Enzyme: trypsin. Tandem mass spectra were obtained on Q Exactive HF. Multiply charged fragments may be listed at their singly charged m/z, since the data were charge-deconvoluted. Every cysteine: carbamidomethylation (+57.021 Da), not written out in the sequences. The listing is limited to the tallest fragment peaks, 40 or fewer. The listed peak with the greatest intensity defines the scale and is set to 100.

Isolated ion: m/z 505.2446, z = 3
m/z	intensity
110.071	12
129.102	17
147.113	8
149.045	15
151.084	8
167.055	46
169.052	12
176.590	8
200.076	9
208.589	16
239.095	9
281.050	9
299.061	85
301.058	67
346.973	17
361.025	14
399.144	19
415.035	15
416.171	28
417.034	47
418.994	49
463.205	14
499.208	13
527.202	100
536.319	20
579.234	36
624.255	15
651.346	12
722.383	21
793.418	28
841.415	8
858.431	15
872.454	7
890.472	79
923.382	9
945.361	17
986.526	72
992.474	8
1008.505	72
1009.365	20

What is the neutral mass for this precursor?
Using (m/z − 1.00728) × 3, the mass is 1512.712 Da.

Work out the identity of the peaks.
y1 +K 147.113
y5 536.319
y6 +D 651.346
y7 +A 722.383
y8 +A 793.418
y9 +P 890.472
b4 399.144
b4²⁺ 200.076
b5 +Q 527.202
b6 +P 624.255
y1-H2O 129.102
y9-H2O 872.454
b5-CH4SO 463.205
a5 499.208
immonium H 110.071

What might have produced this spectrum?
HGGM[+15.9949]QPPAADFGGKK
Estimated probability: 98%

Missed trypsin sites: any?
Count: 1. Location: after K14.

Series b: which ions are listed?
b4, b5 and b6.

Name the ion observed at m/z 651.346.
m/z 651.346 is labelled y6, which refers to the last 6 residues (DFGGKK), charge 1+.